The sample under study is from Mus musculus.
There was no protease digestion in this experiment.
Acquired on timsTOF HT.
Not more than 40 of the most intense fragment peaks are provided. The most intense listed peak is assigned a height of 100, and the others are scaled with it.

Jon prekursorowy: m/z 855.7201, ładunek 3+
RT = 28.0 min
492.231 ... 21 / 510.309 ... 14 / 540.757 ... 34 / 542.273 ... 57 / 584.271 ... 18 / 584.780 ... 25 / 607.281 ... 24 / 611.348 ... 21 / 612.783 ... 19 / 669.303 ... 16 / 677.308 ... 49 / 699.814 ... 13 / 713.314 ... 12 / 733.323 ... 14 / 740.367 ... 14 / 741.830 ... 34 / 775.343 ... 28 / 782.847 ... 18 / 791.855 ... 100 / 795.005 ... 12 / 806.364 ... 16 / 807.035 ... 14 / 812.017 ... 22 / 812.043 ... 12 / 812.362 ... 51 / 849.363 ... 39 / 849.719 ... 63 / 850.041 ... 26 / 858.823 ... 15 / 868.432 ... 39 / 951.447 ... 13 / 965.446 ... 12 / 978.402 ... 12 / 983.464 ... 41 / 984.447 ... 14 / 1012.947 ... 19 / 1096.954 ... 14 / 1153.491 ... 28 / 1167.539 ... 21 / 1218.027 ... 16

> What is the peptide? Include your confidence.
{"SFGHLPTQDPSGEEDDNQTHLQI": "secure, 99%"}

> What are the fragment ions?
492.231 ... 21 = b9²⁺ / 510.309 ... 14 = y4 / 540.757 ... 34 = b10²⁺ / 542.273 ... 57 = b5 / 584.271 ... 18 = b11²⁺ / 584.780 ... 25 = ? / 607.281 ... 24 = ? / 611.348 ... 21 = y5 / 612.783 ... 19 = b12²⁺ / 669.303 ... 16 = ? / 677.308 ... 49 = b13²⁺ / 699.814 ... 13 = y12²⁺ / 713.314 ... 12 = ? / 733.323 ... 14 = b14-NH3²⁺ / 740.367 ... 14 = b7 / 741.830 ... 34 = b14²⁺ / 775.343 ... 28 = ? / 782.847 ... 18 = y14-H2O²⁺ / 791.855 ... 100 = y14²⁺ / 795.005 ... 12 = ? / 806.364 ... 16 = ? / 807.035 ... 14 = ? / 812.017 ... 22 = ? / 812.043 ... 12 = ? / 812.362 ... 51 = ? / 849.363 ... 39 = y15²⁺ / 849.719 ... 63 = precursor-H2O³⁺ / 850.041 ... 26 = precursor-NH3³⁺ / 858.823 ... 15 = ? / 868.432 ... 39 = b8 / 951.447 ... 13 = y8-NH3 / 965.446 ... 12 = b9-H2O / 978.402 ... 12 = ? / 983.464 ... 41 = b9 / 984.447 ... 14 = ? / 1012.947 ... 19 = ? / 1096.954 ... 14 = b20²⁺ / 1153.491 ... 28 = b21²⁺ / 1167.539 ... 21 = b11 / 1218.027 ... 16 = ?

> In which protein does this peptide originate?
Urocortin-3 (Ucn3, Q924A4), residues 58 to 80.

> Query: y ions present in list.
y4, y5, y12, y14 and y15.

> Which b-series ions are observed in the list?
b5, b7, b8, b9, b10, b11, b12, b13, b14, b20 and b21.